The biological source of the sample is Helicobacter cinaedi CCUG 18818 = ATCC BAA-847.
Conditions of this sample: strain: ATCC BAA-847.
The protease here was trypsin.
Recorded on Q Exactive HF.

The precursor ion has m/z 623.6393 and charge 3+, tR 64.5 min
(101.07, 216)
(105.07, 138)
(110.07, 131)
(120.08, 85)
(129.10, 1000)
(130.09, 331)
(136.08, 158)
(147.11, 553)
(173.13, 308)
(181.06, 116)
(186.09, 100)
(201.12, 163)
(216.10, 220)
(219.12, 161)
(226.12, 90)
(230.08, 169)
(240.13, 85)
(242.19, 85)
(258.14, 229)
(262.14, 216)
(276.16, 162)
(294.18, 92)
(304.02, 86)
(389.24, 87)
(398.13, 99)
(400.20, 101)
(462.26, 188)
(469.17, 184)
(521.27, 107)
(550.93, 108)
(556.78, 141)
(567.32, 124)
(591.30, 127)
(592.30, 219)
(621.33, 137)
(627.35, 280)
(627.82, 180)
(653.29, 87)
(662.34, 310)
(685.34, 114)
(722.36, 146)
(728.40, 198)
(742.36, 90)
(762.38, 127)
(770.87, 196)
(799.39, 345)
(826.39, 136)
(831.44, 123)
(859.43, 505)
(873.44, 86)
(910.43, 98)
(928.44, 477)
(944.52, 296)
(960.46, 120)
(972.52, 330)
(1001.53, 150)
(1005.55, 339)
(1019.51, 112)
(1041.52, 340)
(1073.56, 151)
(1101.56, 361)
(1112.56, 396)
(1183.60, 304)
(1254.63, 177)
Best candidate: ISQGNN(deam)AAAIEHAESLDK [80%] or ISQGN(deam)NAAAIEHAESLDK [20%]
The fragments leave the site open.
Neutral mass: 1867.896 Da
Ion assignments for the first candidate: 101.07 Imm-Q; 110.07 Imm-H; 129.10 y1-H2O; 130.09 y1-NH3; 147.11 y1; 173.13 a2; 186.09 int QG; 201.12 b2; 216.10 int SQ; 230.08 int NN(deam); 262.14 y2; 400.20 y7++; 462.26 y4; 521.27 y9++; 556.78 y10++; 591.30 y5; 592.30 y11++; 627.82 y12++; 662.34 y6; 685.34 y13++; 742.36 y14++; 770.87 y15++; 799.39 y7; 826.39 y16-NH3++; 910.43 y8-H2O; 928.44 y8; 1041.52 y9; 1112.56 y10; 1183.60 y11; 1254.63 y12